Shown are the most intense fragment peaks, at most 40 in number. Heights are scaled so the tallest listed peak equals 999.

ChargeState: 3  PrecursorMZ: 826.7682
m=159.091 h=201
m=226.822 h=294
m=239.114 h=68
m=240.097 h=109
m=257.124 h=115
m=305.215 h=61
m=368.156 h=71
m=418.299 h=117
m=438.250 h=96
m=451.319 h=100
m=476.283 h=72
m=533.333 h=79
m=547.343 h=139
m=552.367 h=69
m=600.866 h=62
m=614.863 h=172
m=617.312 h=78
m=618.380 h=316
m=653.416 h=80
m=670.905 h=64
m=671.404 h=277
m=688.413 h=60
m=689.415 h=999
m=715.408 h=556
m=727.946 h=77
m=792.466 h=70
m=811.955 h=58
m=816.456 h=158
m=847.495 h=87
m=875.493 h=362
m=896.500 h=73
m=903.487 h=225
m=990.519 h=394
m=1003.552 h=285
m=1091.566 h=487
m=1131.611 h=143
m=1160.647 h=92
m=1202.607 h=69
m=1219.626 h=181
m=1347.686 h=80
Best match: [TMTpro]-LEAAWQQQQTSSTPAATVTR (almost certain)
PTMs: a TMTpro tag on the N-terminus | Chemical formula: C100[13C]7H173N29[15N]2O36 | Precursor mass error: -0.3 ppm | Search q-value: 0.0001 | Measured neutral mass: 2477.283 Da | Stretches of unproven order: P14-A16, T17-R20
Assignments: 689.415 b(4), 715.408 y(7), 1091.566 y(11), 990.519 y(10), 875.493 b(5), 618.380 b(3), 1003.552 b(6), 671.404 b(4)-H2O, 903.487 y(9), 159.091 imm(W), 1219.626 y(12), 816.456 y(8), 1131.611 b(7), 547.343 b(2), 418.299 b(1), 257.124 int. QQ, 847.495 a(5), 1347.686 y(13), 476.283 y(4), 1202.607 y(12)-NH3, 305.215 whole tag

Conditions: The protein sample was treated with trypsin for digestion. Spectra were acquired on Orbitrap Fusion Lumos.